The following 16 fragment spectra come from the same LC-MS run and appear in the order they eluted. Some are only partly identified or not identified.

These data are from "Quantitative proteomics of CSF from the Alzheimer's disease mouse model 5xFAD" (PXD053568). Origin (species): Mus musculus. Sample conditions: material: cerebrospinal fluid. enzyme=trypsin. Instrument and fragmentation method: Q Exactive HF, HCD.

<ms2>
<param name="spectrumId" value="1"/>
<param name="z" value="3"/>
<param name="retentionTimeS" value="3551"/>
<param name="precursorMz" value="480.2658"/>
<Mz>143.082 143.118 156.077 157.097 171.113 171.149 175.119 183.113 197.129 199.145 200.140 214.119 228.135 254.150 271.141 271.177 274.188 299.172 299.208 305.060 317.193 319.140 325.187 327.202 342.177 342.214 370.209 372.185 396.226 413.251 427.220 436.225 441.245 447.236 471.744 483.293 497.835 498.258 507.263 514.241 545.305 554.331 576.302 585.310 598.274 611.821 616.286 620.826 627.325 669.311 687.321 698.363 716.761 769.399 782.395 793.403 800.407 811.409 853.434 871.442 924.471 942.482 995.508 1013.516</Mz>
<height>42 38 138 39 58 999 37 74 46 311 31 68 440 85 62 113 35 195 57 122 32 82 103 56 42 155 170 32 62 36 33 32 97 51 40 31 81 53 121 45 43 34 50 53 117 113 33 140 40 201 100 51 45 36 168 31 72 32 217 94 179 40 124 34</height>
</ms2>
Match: VVAGVATALGH(ox)KYH
Assignment confidence: moderate, 65%
Could also be: none found
Peak annotations: 171.149 = a2, 228.135 = VAG internal, 199.145 = b2, 299.172 = AGVA internal, 924.471 = y8-H2O, 620.826 = y12 2+, 156.077 = y1, 995.508 = y9-H2O, 507.263 = y9 2+, 611.821 = y12-H2O 2+, 319.140 = y2, 171.113 = VA internal, 299.208 = a4, 327.202 = b4, 585.310 = y11 2+, 498.258 = y9-H2O 2+, 447.236 = y3, 576.302 = y11-H2O 2+, 471.744 = y8 2+, 942.482 = y8, 157.097 = GV internal, 143.118 = VA-CO internal, 1013.516 = y9

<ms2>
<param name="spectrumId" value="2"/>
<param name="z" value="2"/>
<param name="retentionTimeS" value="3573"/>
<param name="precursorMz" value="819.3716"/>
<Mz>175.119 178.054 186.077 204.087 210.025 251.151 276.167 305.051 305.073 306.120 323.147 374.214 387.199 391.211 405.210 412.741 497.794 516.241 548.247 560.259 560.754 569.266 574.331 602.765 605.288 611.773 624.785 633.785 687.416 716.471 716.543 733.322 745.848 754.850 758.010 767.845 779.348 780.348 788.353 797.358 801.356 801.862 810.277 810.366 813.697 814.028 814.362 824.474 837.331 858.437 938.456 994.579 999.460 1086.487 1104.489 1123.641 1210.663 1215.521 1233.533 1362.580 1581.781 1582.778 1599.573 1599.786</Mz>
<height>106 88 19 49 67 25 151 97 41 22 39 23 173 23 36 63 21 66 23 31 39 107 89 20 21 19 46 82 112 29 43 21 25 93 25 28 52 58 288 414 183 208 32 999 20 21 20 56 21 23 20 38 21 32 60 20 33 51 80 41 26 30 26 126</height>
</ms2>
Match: unknown

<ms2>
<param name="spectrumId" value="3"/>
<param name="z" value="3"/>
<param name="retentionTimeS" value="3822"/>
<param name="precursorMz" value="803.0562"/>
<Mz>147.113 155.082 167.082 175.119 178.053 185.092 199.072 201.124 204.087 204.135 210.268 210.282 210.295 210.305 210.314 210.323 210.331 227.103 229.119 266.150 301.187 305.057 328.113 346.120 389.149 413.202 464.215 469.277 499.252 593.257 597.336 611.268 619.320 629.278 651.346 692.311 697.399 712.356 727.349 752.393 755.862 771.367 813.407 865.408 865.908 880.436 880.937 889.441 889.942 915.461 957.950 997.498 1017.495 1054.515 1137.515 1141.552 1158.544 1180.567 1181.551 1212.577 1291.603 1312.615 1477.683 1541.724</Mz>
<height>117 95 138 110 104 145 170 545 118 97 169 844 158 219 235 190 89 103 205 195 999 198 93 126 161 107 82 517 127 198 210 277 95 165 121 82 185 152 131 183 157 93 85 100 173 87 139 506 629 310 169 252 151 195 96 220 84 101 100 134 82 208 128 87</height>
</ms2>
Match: ESEPSVPGLGPGSASGPSTDGAPAPGK selected as M+1
Assignment confidence: very high, 99%
Could also be: none found
Intensity explained: 46% | Cleavages seen: 14 of 26 | From protein: VPS10 domain-containing receptor SorCS2 (Sorcs2, Q9EPR5) | Location: 86-112 | Stretches of unproven order: E1-V6, P7-L9, P11-S13, P17-S18, G21-A22, P23-A24
Peak annotations: 301.187 = y3, 889.942 = y21 2+ M+1, 469.277 = y5, 889.441 = y21 2+, 611.268 = b6-H2O, 997.498 = y11, 1141.552 = y13, 597.336 = y7, 266.150 = PAP internal, 1054.515 = y12, 199.072 = b2-H2O, 629.278 = b6, 755.862 = y18 2+, 712.356 = y8, 880.937 = y21-H2O 2+ M+1, 1212.577 = y14, 727.349 = y17 2+, 499.252 = y11 2+, 147.113 = y1, 413.202 = EPSV internal, 204.135 = y2, 328.113 = b3-H2O, 880.436 = y21-H2O 2+, 813.407 = y9

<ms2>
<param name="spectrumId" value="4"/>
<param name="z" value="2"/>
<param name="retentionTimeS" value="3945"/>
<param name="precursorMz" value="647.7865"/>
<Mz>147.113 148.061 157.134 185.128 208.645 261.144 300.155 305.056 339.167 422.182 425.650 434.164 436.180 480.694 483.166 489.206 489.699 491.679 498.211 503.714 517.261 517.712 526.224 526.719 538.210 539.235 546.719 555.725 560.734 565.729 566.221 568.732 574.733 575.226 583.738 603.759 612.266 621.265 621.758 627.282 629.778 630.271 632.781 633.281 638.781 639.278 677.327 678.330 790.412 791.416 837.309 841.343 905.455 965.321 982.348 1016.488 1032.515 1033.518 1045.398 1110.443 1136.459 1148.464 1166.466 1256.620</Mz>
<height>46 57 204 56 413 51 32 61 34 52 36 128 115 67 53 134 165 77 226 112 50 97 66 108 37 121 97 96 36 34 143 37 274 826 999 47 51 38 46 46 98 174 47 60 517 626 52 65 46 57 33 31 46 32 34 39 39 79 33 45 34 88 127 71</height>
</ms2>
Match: no confident match

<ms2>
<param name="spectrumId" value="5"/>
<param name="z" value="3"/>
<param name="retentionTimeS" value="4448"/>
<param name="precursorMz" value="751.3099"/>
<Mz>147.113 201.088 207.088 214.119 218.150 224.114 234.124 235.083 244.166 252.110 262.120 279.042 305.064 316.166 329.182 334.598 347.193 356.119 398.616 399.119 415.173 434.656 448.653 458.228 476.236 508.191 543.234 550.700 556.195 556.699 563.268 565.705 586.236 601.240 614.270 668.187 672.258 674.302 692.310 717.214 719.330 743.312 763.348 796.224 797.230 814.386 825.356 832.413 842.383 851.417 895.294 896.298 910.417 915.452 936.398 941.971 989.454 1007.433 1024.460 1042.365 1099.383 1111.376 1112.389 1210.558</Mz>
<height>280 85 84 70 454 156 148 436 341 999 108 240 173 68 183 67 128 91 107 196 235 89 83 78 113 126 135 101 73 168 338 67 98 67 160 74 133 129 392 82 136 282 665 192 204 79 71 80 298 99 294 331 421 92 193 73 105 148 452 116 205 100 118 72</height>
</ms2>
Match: NHYQAEVFSVNFAESEEAK with an iron(III) ion in place of three protons (+52.911 Da); the site is not settled
Assignment confidence: high, 90%
Could also be: none found
Peak annotations: 252.110 = b2, 763.348 = y7, 218.150 = y2, 1024.460 = y9, 235.083 = b2-NH3, 910.417 = y8, 692.310 = y6, 563.268 = y5, 896.298 = b7 M+1, 895.294 = b7, 147.113 = y1, 415.173 = b3, 796.224 = b6, 329.182 = y3-H2O, 614.270 = b5, 224.114 = a2, 234.124 = NF-CO internal, 1007.433 = y9-NH3, 543.234 = b4, 674.302 = y6-H2O, 347.193 = y3, 1042.365 = b8, 476.236 = y4, 262.120 = NF internal, 398.616 = b6 2+, 1111.376 = b9-H2O, 201.088 = AE internal, 458.228 = y4-H2O, 556.195 = b9-H2O 2+, 1210.558 = y11, 214.119 = VN internal

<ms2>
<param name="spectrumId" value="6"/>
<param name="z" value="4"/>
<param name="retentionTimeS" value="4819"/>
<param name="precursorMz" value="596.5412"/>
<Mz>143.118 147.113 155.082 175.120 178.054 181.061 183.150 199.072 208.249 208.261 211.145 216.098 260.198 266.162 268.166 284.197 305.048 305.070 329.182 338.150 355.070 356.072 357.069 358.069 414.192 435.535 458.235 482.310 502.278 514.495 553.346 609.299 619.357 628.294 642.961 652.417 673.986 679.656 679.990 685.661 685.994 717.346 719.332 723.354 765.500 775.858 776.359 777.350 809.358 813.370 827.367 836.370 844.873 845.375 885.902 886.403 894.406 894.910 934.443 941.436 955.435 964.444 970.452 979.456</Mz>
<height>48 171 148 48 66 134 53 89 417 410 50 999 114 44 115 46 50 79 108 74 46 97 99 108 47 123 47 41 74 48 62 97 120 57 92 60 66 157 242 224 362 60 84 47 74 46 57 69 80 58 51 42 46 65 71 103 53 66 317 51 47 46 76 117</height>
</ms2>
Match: SQLPGIVAGGRDDLYVSDAFHK and a calcium ion in place of two protons (+37.947 Da), position not fixed by the fragments
Assignment confidence: low, 40%
Could also be: none found
Peak annotations: 216.098 = b2, 685.994 = y19 3+ M+1, 685.661 = y19 3+, 147.113 = y1, 979.456 = y18 2+, 268.166 = LPG internal, 329.182 = b3, 199.072 = b2-NH3, 809.358 = y14 2+, 970.452 = y18-H2O 2+, 502.278 = y4, 894.910 = y16 2+ M+1, 845.375 = y15 2+ M+1, 894.406 = y16 2+, 941.436 = b18 2+, 514.495 = y19 4+, 723.354 = y20 3+, 284.197 = IVA internal, 844.873 = y15 2+, 266.162 = y2-H2O

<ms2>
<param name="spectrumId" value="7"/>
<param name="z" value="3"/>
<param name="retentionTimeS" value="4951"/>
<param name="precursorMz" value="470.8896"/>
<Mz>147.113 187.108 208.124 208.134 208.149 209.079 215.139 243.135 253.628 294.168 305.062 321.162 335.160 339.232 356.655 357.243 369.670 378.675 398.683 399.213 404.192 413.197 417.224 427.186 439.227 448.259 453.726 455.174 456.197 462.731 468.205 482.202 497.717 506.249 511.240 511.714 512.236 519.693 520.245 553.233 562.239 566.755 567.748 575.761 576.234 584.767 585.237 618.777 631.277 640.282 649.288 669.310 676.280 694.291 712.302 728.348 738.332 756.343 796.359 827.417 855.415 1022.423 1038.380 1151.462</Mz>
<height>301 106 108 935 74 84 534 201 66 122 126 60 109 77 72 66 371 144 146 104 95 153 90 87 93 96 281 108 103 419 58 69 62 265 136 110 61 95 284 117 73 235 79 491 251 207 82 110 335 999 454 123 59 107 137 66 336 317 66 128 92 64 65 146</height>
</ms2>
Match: LEEDVLPEMGIK, carrying a calcium ion in place of two protons (+37.947 Da) at an undetermined site
Assignment confidence: high, 90%
Could also be: none found
From protein: Serine protease inhibitor A3K (Serpina3k, P07759) | Location: 323-334
Peak annotations: 640.282 = y11-H2O 2+, 215.139 = a2, 575.761 = y10-H2O 2+, 649.288 = y11 2+, 462.731 = y8 2+, 147.113 = y1, 520.245 = y9 2+, 453.726 = y8-H2O 2+, 584.767 = y10 2+, 243.135 = b2, 413.197 = y7 2+, 1151.462 = b10, 712.302 = y6, 511.240 = y9-H2O 2+, 694.291 = y6-H2O, 448.259 = y4, 404.192 = y7-H2O 2+, 356.655 = y6 2+

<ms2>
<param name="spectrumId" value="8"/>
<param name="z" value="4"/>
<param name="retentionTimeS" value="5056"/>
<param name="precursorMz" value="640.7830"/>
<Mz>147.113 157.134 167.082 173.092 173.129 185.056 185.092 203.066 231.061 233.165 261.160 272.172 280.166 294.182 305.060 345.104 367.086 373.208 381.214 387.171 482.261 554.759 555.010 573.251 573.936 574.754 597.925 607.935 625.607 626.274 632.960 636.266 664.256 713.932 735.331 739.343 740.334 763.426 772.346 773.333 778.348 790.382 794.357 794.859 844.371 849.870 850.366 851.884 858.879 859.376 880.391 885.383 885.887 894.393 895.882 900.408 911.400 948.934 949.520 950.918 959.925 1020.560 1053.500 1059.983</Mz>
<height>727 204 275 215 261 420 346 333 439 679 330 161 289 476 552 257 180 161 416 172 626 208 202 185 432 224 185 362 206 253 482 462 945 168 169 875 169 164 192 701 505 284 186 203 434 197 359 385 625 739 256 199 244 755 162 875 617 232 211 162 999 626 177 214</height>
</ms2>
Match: unidentified

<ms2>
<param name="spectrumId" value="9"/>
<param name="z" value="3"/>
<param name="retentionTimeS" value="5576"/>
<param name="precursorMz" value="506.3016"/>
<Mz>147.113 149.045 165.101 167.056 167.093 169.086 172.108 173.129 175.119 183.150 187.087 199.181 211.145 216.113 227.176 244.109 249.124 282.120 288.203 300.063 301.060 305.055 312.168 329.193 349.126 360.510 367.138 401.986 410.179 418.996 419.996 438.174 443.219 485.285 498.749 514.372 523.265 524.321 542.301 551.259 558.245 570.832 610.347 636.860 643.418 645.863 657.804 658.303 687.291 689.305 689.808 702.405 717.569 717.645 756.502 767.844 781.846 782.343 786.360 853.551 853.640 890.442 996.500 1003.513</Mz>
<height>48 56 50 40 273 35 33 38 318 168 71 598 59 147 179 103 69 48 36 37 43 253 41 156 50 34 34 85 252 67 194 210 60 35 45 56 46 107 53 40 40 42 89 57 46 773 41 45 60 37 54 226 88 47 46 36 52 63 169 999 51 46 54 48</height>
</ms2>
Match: LLAGDH(cam)PIELLLR
Assignment confidence: moderate, 75%
Could also be: none found
Peak annotations: 853.551 = y7, 645.863 = y11 2+, 199.181 = a2, 175.119 = y1, 702.405 = y12 2+, 438.174 = AGDH(cam) internal, 227.176 = b2, 183.150 = PI-CO internal, 524.321 = y8 2+, 610.347 = y10 2+, 211.145 = PI internal, 636.860 = y11-H2O 2+, 514.372 = y4, 1003.513 = b9, 643.418 = y5, 756.502 = y6, 288.203 = y2, 367.138 = GDH(cam) internal

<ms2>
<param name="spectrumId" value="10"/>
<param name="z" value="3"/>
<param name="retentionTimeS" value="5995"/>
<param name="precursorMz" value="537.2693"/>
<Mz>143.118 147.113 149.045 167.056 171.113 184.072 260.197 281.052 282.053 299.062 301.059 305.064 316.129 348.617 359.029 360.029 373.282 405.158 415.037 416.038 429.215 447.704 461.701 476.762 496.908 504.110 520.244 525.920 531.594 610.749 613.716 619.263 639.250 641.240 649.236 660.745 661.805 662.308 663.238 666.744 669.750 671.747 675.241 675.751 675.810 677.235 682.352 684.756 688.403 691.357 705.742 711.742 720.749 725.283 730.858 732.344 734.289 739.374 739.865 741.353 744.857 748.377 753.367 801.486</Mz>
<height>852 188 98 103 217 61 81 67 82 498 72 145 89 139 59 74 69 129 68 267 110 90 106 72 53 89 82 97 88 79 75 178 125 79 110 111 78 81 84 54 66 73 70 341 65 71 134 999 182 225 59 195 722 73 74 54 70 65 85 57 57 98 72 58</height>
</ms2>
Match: NNGKEDLIWEILK, carrying a calcium ion in place of two protons (+37.947 Da) at an undetermined site
Assignment confidence: high, 90%
Could also be: none found
From protein: Serotransferrin (Tf, Q921I1) | Location: 275-287
Peak annotations: 691.357 = y11 2+, 147.113 = y1, 688.403 = y5, 619.263 = b10 2+, 348.617 = b6 2+, 682.352 = y11-H2O 2+, 405.158 = b7 2+, 429.215 = IWE internal, 461.701 = b8 2+, 748.377 = y12 2+, 531.594 = precursor-NH3 3+, 739.865 = y12-NH3 2+, 260.197 = y2, 610.749 = b10-NH3 2+, 373.282 = y3, 675.810 = b11 2+, 739.374 = y12-H2O 2+, 801.486 = y6, 732.344 = b12 2+

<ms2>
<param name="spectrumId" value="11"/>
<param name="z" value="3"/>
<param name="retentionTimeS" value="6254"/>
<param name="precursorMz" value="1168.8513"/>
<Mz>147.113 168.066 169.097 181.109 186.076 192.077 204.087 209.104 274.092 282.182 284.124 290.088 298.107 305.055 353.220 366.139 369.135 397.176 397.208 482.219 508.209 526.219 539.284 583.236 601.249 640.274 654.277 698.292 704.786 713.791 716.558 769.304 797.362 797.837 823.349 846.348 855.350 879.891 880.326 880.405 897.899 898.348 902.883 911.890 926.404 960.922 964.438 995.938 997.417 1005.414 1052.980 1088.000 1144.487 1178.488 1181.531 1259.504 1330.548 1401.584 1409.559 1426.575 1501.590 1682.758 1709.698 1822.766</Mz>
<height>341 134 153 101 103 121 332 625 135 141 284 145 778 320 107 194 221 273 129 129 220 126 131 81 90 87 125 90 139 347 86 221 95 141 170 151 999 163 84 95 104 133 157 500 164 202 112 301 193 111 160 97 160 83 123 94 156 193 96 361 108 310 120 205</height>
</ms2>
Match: AHC(cam)LSEVEHDTM(ox)PADLPAIAADFVEDQEVC(triox)K
Assignment confidence: high, 90%
Could also be: none found
Intensity explained: 74% | Cleavages seen: 25 of 30 | From protein: Albumin (Alb, P07724) | Location: 311-341 | Stretches of unproven order: A1-H2, S5-E6, H9-D10, P13-A14, P17-A18
Peak annotations: 855.350 = b15 2+, 298.107 = y2, 209.104 = b2, 911.890 = b16 2+, 1426.575 = b12, 713.791 = b12 2+, 147.113 = y1, 1682.758 = y15, 995.938 = b18 2+, 284.124 = PAD internal, 397.176 = y3, 369.135 = b3, 769.304 = y6, 508.209 = y4-H2O, 1822.766 = b16, 997.417 = y8, 1401.584 = y12, 926.404 = b8, 1144.487 = y9, 902.883 = b16-H2O 2+, 1330.548 = y11, 169.097 = PA internal, 846.348 = b15-H2O 2+, 282.182 = LPA internal, 797.837 = b14 2+, 704.786 = b12-H2O 2+, 898.348 = y7, 539.284 = PAIAAD internal, 482.219 = b4, 397.208 = PADL internal, 526.219 = y4, 654.277 = y5, 1709.698 = b15, 353.220 = PAIA internal, 181.109 = a2, 1088.000 = b20 2+, 797.362 = b7, 1259.504 = y10, 698.292 = b6, 640.274 = b11 2+, 1178.488 = b10

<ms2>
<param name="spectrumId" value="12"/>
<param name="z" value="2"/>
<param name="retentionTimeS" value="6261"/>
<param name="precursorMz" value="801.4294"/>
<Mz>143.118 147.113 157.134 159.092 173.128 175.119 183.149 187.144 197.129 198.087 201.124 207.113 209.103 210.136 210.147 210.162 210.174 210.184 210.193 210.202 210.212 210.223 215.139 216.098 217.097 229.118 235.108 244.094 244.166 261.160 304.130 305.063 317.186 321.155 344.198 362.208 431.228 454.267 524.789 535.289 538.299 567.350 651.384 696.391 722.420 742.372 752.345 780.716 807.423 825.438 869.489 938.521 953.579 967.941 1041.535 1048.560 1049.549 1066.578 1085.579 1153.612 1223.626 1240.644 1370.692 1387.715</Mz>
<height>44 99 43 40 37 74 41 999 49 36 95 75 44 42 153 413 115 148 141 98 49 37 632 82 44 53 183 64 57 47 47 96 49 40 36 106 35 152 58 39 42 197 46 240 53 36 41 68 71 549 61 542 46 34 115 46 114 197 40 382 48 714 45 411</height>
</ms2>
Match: TLFSSQIEELN(-nh3)LPK
Assignment confidence: moderate, 75%
Could also be: none found
Peak annotations: 187.144 = a2, 1240.644 = y11, 215.139 = b2, 825.438 = y7, 938.521 = y8, 1387.715 = y12, 1153.612 = y10, 696.391 = y6, 567.350 = y5, 1066.578 = y9, 235.108 = FS internal, 454.267 = y4, 1049.549 = y9-NH3, 362.208 = b3, 147.113 = y1, 216.098 = SQ internal, 207.113 = FS-CO internal, 807.423 = y7-H2O, 524.789 = y9-H2O 2+, 244.166 = y2, 197.129 = b2-H2O, 1223.626 = y11-NH3, 261.160 = LF internal, 1048.560 = y9-H2O, 1370.692 = y12-NH3, 217.097 = FS-H2O internal, 198.087 = SQ-H2O internal, 344.198 = b3-H2O, 431.228 = b4-H2O

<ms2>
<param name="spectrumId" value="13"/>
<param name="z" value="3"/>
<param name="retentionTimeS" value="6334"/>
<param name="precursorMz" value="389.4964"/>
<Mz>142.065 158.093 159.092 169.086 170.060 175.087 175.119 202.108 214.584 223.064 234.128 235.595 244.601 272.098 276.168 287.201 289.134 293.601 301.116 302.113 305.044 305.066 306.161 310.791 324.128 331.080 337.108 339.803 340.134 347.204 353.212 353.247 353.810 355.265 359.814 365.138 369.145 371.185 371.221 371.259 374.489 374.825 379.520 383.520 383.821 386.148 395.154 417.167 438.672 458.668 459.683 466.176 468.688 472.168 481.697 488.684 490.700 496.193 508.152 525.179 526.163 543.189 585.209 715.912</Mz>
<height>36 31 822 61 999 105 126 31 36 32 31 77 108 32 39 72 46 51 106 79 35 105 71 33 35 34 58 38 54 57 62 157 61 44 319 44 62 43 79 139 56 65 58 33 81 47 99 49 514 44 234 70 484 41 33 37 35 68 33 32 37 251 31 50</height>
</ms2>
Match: WFWDFATR + a calcium ion in place of two protons (+37.947 Da) (site open)
Assignment confidence: moderate, 75%
Could also be: none found
Peak annotations: 159.092 = Imm-W, 175.119 = y1, 383.821 = precursor-NH3 3+, 306.161 = a2, 347.204 = y3, 417.167 = y6 2+, 276.168 = y2, 490.700 = y7 2+, 324.128 = y5 2+, 481.697 = y7-H2O 2+, 158.093 = y1-NH3

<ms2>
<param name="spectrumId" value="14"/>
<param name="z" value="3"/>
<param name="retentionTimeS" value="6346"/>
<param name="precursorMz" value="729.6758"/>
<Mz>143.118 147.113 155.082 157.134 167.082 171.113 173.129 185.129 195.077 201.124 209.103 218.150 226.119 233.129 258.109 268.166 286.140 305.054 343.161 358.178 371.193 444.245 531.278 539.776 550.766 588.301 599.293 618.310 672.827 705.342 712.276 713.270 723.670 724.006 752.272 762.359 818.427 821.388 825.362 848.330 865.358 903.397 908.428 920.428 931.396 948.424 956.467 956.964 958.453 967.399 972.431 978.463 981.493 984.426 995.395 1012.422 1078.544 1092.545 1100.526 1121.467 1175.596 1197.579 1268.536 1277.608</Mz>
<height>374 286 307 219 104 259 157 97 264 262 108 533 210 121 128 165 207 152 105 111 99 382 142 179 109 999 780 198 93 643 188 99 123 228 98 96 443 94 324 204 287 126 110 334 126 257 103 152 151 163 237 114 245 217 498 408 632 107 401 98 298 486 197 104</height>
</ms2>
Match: no confident match

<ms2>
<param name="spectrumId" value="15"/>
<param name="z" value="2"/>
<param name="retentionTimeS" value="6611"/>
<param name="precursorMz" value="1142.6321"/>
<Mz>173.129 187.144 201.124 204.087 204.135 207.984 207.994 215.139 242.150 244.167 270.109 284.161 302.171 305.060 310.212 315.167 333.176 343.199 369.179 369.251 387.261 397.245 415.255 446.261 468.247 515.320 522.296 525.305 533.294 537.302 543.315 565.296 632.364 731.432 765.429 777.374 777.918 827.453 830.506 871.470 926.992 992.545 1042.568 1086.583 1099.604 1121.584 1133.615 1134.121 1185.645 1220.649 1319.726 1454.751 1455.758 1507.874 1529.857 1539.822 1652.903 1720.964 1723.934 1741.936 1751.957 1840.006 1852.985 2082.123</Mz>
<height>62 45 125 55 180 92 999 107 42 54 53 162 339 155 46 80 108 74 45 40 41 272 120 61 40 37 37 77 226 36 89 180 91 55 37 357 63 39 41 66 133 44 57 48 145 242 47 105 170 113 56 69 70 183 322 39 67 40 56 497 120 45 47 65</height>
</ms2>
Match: SLTIQPDPIVVPGDVVVSLEGK plus a sodium ion in place of a proton (+21.982 Da), site not determined
Assignment confidence: high, 90%
Could also be: none found
From protein: Ganglioside GM2 activator (Gm2a, Q60648) | Location: 50-71
Peak annotations: 1741.936 = y17, 302.171 = b3, 1529.857 = y15, 397.245 = b4-H2O, 1121.584 = y11, 533.294 = y5, 204.135 = y2, 284.161 = b3-H2O, 926.992 = y18-NH3 2+, 201.124 = b2, 1751.957 = b17, 415.255 = b4, 1220.649 = y12, 333.176 = y3, 215.139 = LT internal, 1134.121 = precursor-NH3 2+, 632.364 = y6, 543.315 = b5, 315.167 = y3-H2O, 525.305 = b5-H2O, 343.199 = TIQ internal, 1455.758 = b14 M+1, 1454.751 = b14, 1652.903 = b16, 871.470 = y17 2+, 173.129 = a2, 446.261 = y4, 1042.568 = y20 2+, 1319.726 = y13, 1723.934 = y17-H2O, 731.432 = y7, 1852.985 = y18-NH3, 1133.615 = precursor-H2O 2+, 310.212 = PIV internal, 187.144 = LT-CO internal, 242.150 = IQ internal, 387.261 = a4, 830.506 = y8, 515.320 = a5, 522.296 = PDPIV internal, 765.429 = y15 2+

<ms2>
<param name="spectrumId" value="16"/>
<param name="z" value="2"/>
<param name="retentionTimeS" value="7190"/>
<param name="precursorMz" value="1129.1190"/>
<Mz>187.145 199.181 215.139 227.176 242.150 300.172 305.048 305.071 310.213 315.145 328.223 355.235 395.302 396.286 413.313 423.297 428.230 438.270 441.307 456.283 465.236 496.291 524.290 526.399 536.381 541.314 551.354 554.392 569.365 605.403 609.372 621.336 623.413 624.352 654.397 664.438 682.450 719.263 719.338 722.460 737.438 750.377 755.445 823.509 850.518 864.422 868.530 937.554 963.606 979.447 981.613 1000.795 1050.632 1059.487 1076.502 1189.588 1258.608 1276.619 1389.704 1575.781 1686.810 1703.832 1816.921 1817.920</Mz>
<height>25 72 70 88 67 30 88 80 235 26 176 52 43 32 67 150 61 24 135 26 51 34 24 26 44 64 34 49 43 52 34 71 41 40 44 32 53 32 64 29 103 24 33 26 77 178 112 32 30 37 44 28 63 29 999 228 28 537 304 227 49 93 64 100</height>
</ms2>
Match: ILTILQWLSLPDNERPSVY
Assignment confidence: very high, 99%
Could also be: none found
Intensity explained: 83% | Cleavages seen: 14 of 18 | From protein: Autotaxin (Enpp2, Q9R1E6) | Location: 285-303 | Stretches of unproven order: P16-Y19
Peak annotations: 1076.502 = y9, 1276.619 = y11, 1389.704 = y12, 310.213 = b3-H2O, 1189.588 = y10, 1575.781 = y13, 864.422 = y7, 328.223 = b3, 423.297 = b4-H2O, 441.307 = b4, 868.530 = b7, 1817.920 = y15 M+1, 1703.832 = y14, 227.176 = b2, 850.518 = b7-H2O, 199.181 = a2, 621.336 = y5, 215.139 = LT internal, 413.313 = a4, 242.150 = LQ internal, 541.314 = ILQW internal, 1816.921 = y15, 1050.632 = b9-H2O, 428.230 = LQW internal, 682.450 = b6, 355.235 = ILQ internal, 465.236 = y4, 1686.810 = y14-NH3, 554.392 = b5, 536.381 = b5-H2O, 981.613 = b8, 979.447 = y8, 664.438 = b6-H2O, 963.606 = b8-H2O, 300.172 = WL internal, 1258.608 = y11-H2O, 526.399 = a5, 456.283 = TILQ internal, 315.145 = QW internal, 187.145 = LT-CO internal, 750.377 = y6